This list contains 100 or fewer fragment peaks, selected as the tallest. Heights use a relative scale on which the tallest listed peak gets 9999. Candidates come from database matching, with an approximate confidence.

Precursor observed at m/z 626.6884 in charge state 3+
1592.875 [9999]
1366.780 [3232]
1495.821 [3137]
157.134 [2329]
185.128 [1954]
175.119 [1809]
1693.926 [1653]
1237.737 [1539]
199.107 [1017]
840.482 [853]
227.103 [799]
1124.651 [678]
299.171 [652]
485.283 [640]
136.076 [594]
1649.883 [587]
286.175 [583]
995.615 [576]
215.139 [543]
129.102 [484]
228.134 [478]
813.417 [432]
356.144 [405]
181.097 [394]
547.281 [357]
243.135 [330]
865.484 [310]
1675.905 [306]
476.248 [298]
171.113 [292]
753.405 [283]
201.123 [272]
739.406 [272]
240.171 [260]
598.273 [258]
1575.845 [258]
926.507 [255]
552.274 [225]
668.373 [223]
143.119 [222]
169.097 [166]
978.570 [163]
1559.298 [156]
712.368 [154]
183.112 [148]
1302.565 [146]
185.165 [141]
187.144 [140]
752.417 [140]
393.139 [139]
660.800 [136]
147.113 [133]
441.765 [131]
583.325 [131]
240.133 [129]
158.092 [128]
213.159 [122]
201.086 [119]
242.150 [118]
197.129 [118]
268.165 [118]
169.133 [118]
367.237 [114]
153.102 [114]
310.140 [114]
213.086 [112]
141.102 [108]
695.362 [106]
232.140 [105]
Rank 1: ALTPEELEILQRPNVR (confidence 99%)
PTMs: none
Formula: C82H140N24O26
Calculated monoisotopic mass: 1877.0371 Da
Mass error: +3.4 ppm
Matched intensity: 78%
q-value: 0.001
Taxon: Verticillium dahliae
Precursor neutral mass: 1877.043 Da
Ions assigned: {"157.13": "a2", "158.09": "y1-NH3", "171.11": "internal-TP-CO", "175.12": "y1", "181.10": "internal-TP-H2O", "185.13": "b2", "187.14": "internal-LT-CO", "197.13": "internal-LT-H2O", "199.11": "internal-TP", "215.14": "internal-LT", "227.10": "internal-PE", "242.15": "internal-LQ", "243.14": "internal-EL", "268.17": "b3-H2O", "286.18": "b3", "356.14": "internal-PEE", "441.77": "y7^2+", "485.28": "y4", "598.27": "internal-PEELE", "739.41": "y12-H2O^2+", "752.42": "y6-NH3", "995.62": "y8", "1124.65": "y9", "1237.74": "y10", "1366.78": "y11", "1495.82": "y12", "1575.85": "y13-NH3", "1592.88": "y13", "1675.91": "y14-H2O", "1693.93": "y14"}

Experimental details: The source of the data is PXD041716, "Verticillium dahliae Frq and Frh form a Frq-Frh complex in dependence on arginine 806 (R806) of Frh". Source species: Verticillium dahliae JR2. The study tests whether the clock proteins Frq and Frh of the plant pathogenic fungus Verticillium dahliae form a complex, and whether this depends on arginine 806 of Frh. GFP pull-downs from strains expressing Frh-GFP or Frh(R806H)-GFP were compared with a wild-type control carrying free GFP, in three biological replicates. Sample details: strain: JR2; material: mycelium; medium: simulated xylem medium; time: 2 days; extract: GFP pull-down eluate. The protease used was trypsin. Measurements were performed with Q Exactive HF as the instrument. Peaks come from MaxQuant's processed lists, in which most multiply charged fragments are given as 1+.